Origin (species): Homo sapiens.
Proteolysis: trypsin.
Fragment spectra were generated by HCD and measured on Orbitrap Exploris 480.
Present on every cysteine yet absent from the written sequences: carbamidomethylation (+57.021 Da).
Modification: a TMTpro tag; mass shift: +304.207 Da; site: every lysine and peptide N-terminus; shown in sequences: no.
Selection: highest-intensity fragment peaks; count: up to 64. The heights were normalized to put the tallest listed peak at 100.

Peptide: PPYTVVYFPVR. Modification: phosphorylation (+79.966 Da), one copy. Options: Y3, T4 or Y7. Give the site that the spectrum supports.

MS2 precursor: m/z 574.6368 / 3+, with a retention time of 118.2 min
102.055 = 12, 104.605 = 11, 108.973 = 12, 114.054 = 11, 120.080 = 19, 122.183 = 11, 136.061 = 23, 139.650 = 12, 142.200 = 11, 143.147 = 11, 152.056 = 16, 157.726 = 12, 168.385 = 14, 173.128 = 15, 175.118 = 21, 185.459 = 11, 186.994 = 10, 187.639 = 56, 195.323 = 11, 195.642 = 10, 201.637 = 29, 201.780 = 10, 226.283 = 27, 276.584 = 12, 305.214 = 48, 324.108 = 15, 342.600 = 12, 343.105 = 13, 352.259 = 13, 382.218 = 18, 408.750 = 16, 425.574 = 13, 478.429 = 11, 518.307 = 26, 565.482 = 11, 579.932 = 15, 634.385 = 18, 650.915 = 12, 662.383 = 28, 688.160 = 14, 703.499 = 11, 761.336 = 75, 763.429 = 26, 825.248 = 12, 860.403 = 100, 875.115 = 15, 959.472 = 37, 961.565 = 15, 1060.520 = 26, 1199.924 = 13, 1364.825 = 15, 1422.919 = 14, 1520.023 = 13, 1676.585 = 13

There is a fit between y5 at 761.336, y6 at 860.403 and y7 at 959.472 and Y7, and none between y5 at 761.336, y6 at 860.403 and y7 at 959.472 and T4. Take y5 at 761.336, y6 at 860.403 and y7 at 959.472: this evidence fits Y7 and not Y3. The modification sits at Y7, so the peptide is PPYTVVY[+79.9663]FPVR.

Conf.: confident
Fragment matches: 860.403: y6, 761.336: y5, 305.214: tag ion, 959.472: y7, 662.383: b3, 763.429: b4, 518.307: y4, 1060.520: y8, 175.118: y1, 120.080: F immonium, 634.385: a3, 961.565: b6